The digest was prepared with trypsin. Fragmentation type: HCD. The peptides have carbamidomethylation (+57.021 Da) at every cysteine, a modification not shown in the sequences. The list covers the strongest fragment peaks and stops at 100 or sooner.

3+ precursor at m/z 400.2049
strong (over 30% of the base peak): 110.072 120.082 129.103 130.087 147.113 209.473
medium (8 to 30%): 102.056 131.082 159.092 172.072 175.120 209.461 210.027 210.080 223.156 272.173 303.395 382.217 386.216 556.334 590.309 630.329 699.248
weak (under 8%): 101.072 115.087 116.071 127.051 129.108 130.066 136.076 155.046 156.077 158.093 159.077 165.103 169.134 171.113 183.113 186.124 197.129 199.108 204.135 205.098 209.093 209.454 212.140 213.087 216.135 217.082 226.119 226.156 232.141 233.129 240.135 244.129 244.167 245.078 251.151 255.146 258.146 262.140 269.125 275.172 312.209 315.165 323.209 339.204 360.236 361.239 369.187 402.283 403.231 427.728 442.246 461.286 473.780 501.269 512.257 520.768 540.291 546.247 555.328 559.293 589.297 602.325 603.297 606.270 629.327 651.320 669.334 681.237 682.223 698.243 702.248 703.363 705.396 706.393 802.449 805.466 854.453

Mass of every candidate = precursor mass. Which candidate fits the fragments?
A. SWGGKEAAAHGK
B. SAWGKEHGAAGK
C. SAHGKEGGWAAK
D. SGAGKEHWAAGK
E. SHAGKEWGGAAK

The answer is B, SAWGKEHGAAGK. A count of matched b and y ions gives 2 for A, 10 for B, 3 for C, 4 for D and 2 for E.

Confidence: confident
Peak identities: 129.103 y1-H2O, 147.113 y1, 110.072 imm H, 130.087 y1-NH3, 131.082 a2, 159.092 imm W, 102.056 imm E, 159.077 b2, 186.124 y2-H2O, 204.135 y2, 651.320 y7-H2O, 403.231 y5, 427.728 y9^2+, 669.334 y7, 520.768 y10^2+, 258.146 y3-NH3, 315.165 int. GKE, 854.453 y9, 275.172 y3, 540.291 y6